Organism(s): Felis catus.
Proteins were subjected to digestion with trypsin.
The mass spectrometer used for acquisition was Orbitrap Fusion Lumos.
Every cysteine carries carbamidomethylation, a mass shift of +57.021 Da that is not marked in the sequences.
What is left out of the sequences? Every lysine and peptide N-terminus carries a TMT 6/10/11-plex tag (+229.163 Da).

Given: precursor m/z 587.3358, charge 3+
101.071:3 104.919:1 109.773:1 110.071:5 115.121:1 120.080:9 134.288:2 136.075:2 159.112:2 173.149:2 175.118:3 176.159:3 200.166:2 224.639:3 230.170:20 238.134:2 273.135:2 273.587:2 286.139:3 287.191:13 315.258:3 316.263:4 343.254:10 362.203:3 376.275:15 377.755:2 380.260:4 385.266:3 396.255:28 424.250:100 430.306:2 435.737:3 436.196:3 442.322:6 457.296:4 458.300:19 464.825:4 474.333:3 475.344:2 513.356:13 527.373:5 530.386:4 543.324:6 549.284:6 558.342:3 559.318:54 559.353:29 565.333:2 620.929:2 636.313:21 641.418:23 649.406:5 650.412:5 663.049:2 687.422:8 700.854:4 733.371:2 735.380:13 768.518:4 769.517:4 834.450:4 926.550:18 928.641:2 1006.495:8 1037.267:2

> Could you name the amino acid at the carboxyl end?
Arginine, i.e. R.

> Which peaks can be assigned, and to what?
641.418  b4
636.313  y5
230.170  cleaved tag
926.550  b7
513.356  b3
735.380  y6
343.254  b1
1006.495  y9
442.322  b2
549.284  y4
834.450  y7
436.196  y3
315.258  a1
175.118  y1
101.071  Q immonium
286.139  int IGD

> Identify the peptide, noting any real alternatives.
IVAQIGDVVSLTCR
P(correct): 99%

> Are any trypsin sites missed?
Count: 0.

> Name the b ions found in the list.
b1, b2, b3, b4 and b7.